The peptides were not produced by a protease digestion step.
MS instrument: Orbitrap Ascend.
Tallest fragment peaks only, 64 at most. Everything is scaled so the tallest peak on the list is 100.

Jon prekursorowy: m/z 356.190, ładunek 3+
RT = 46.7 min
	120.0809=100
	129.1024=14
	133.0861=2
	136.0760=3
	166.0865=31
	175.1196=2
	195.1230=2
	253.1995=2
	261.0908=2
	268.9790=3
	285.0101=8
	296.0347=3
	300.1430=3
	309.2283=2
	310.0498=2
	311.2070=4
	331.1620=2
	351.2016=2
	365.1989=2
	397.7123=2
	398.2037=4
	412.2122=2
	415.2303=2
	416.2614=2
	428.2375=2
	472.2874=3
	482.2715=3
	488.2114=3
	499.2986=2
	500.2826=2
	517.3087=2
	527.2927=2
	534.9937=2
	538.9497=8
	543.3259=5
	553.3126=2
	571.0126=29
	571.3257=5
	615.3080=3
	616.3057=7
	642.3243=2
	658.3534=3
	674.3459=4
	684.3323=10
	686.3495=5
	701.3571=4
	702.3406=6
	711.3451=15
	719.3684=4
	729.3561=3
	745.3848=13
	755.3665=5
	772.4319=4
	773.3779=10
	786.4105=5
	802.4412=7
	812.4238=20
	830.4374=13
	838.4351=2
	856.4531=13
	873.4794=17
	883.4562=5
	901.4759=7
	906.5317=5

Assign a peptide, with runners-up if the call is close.
KSDERLTAF
Conf.: confident, 99%

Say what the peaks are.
{"120.08": "imm F", "166.09": "y1", "300.14": "b5-NH3 2+", "331.16": "b3", "365.20": "b6 2+", "488.21": "int(SDER)", "500.28": "int(ERLT)", "616.31": "b5", "719.37": "y6-NH3", "802.44": "a7", "812.42": "b7-H2O", "830.44": "b7", "873.48": "a8", "901.48": "b8"}

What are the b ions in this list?
b3, b5, b6, b7 and b8.

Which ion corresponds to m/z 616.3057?
m/z 616.3057 represents b5, namely the first 5 residues (KSDER), charge 1+.

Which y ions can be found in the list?
y1.

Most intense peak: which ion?
The peak at m/z 120.0809 is the ion imm F, which here means the immonium ion of phenylalanine.